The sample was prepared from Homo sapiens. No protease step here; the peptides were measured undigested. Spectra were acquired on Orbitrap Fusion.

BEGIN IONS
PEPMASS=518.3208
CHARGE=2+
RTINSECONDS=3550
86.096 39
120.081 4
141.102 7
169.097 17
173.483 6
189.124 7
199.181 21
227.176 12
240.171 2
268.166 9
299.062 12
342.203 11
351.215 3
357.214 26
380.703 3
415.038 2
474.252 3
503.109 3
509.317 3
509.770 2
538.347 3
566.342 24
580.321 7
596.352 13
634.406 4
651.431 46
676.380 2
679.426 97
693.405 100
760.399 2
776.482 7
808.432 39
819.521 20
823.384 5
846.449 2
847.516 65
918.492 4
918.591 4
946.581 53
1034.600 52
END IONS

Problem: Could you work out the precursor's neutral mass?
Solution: Evaluating 2 × (m/z − 1.00728) gives 1034.627 Da.

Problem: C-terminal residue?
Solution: The residue is alanine (A).

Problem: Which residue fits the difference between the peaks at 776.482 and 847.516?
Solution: The match is alanine (A): gap 71.034, residue mass 71.037.

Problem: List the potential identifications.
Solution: RLAPAGIPAVA
Estimated confidence: confident

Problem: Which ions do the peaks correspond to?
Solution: 86.096 immonium L/I | 141.102 AP-28 internal | 169.097 AP internal | 189.124 y(2) | 268.166 GIP internal | 357.214 y(4) | 509.317 b(5) | 538.347 a(6) | 566.342 b(6) | 651.431 a(7) | 679.426 b(7) | 776.482 b(8) | 819.521 a(9) | 847.516 b(9) | 918.591 a(10) | 946.581 b(10)

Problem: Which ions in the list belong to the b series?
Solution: b5, b6, b7, b8, b9 and b10.

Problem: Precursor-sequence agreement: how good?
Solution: By calculation the m/z is 518.3191, which means an error of +3.3 ppm.